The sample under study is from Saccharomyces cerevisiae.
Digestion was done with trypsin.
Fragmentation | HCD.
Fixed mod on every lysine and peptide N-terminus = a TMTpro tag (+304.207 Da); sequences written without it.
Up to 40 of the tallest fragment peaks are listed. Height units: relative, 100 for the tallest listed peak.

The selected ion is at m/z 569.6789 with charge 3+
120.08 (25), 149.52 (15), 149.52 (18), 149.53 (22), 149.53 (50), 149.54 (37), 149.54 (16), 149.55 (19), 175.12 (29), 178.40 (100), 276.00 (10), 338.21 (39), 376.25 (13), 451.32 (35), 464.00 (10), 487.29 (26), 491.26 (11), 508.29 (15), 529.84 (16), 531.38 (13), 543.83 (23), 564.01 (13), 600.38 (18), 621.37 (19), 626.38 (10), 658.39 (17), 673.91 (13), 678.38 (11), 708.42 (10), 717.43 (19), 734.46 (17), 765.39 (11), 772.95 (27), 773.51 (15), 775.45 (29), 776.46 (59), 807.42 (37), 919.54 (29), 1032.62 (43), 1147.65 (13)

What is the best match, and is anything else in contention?
RVDIGQIIFSVR
Estimated probability: 0.99

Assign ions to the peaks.
* 175.12 = y1
* 508.29 = y4
* 621.37 = y5
* 734.46 = y6
* 919.54 = y8
* 1032.62 = y9
* 1147.65 = y10
* 338.21 = b3^2
* 487.29 = b6^2
* 543.83 = b7^2
* 600.38 = b8^2
* 673.91 = b9^2
* 717.43 = b10^2
* 491.26 = y4-17
* 658.39 = b3-17
* 708.42 = b10-18^2
* 564.01 = parent-17^3
* 120.08 = F immonium

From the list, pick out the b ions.
b3, b6, b7, b8, b9 and b10.